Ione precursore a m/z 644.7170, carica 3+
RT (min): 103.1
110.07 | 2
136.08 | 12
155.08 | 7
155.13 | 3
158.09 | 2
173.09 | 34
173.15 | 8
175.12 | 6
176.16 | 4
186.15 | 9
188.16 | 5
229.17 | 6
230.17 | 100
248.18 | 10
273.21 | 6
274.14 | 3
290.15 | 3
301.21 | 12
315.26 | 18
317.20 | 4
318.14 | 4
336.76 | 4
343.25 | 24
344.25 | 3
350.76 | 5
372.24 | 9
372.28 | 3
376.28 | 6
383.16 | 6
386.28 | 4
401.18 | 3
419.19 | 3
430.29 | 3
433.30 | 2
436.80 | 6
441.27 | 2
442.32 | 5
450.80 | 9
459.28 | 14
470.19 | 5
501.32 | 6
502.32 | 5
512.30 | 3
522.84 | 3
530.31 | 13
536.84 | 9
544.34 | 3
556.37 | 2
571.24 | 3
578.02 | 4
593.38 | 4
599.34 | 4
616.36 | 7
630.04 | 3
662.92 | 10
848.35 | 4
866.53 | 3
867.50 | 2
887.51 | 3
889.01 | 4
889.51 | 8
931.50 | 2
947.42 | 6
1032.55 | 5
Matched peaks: y2 173.09; y3 274.14; y9 931.50; y10 1032.55; b1 343.25; b2^2 350.76; b3^2 386.28; b4^2 450.80; b5^2 501.32; b6^2 536.84; b7^2 593.38; y2-H2O 155.08; y4-H2O 419.19; b8-NH3^2 662.92; a1 315.26; int(PGY) 318.14; Imm-Y 136.08; tag ion 230.17
Match: [TMT6plex]-LK[TMT6plex]AETALRPGYTPG
Estimated confidence: secure
Chemical formula: C82[13C]8H148N20[15N]2O24 | Monoisotopic mass: 1931.1246 Da | Precursor error: +2.4 ppm | Explained intensity: 53% | Bonds covered: 9 of 13 | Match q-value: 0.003 | Protein match: Light harvesting protein (Lhcf75, R1EFU9) | Taxon: Emiliania huxleyi | Neutral mass: 1931.129 Da

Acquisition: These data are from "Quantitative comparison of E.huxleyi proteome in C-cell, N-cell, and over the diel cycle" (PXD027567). Organism(s): Emiliania huxleyi. Protease for the digest: trypsin. How were the spectra acquired? On Q Exactive HF, using HCD.